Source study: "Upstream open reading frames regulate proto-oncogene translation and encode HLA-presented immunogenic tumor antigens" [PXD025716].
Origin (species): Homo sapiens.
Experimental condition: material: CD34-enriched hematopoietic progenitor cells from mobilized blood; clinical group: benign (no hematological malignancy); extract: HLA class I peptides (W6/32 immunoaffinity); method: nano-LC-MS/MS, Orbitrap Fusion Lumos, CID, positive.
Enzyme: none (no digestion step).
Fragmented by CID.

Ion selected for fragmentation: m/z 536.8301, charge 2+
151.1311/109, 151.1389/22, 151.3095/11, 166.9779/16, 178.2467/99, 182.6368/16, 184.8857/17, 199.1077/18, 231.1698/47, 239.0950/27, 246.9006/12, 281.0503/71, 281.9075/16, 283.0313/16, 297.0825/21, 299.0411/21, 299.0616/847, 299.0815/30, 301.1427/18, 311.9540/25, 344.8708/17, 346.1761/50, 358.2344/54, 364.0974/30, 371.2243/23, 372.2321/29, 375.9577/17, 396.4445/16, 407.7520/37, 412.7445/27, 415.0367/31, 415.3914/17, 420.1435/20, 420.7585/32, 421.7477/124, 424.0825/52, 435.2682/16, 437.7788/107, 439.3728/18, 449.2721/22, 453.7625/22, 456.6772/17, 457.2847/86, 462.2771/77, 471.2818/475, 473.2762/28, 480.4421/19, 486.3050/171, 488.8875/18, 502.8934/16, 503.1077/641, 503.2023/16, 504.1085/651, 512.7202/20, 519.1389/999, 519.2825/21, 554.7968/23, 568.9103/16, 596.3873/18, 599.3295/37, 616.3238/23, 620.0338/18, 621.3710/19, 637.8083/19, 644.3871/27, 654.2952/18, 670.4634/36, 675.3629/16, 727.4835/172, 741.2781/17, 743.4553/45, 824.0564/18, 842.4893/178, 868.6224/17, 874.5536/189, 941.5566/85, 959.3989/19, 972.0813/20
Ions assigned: y2 (231.1698); y6 (670.4634); y7 (727.4835); y8 (874.5536); y8^2 (437.7788); y9^2 (486.3050); b2 (199.1077); b3 (346.1761); b6 (616.3238); b8 (842.4893); b8^2 (421.7477); b9 (941.5566); b9^2 (471.2818); b8-H2O^2 (412.7445); b9-H2O^2 (462.2771)
Leading candidate: TPFGGRLLVL (prob. 0.99)
Modifications: none; Monoisotopic mass: 1071.6441 Da; Error: +1.5 ppm; Explained intensity: 27%; Organism: Homo sapiens; Measured neutral mass: 1071.646 Da; Order not fixed by the main ion series: G5-R6